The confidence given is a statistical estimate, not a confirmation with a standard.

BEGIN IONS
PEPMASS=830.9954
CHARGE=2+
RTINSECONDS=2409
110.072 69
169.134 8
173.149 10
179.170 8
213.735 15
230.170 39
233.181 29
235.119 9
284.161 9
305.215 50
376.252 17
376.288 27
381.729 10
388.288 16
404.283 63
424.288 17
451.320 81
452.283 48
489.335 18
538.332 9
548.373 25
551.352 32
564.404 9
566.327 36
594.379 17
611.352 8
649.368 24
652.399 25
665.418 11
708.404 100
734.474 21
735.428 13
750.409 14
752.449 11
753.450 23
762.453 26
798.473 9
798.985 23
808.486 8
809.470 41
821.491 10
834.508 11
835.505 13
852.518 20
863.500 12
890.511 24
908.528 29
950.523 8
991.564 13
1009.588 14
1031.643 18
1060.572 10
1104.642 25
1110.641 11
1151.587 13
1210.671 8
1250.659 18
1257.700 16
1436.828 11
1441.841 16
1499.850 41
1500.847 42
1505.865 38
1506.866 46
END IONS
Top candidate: [TMTpro]-VFTTVGSAE[Methyl]K[TMTpro]
How sure: 90%
Competing matches: none
Elemental formula: C63[13C]14H127N13[15N]4O22
Calculated mass: 1659.9693 Da
Explained intensity: 31%
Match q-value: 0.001
Species: Homo sapiens
Precursor neutral mass: 1659.976 Da
Peak assignments: 451.320 is y1, 404.283 is b1, 305.215 is whole tag, 809.470 is y5, 551.352 is b2, 376.288 is a1, 652.399 is b3, 753.450 is b4, 852.518 is b5, 594.379 is y2, 1257.700 is y9, 1009.588 is y7, 665.418 is y3, 834.508 is b5-18, 752.449 is y4, 1110.641 is y8, 1210.671 is b9

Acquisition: The sample material stems from Homo sapiens. Recorded for this sample: material: cells; health: childhood B cell precursor acute lymphoblastic leukemia; extract: soluble protein after heat treatment; fraction: 56. Enzymatic digestion was performed using trypsin. MS instrument: Q Exactive HF | fragmentation: HCD.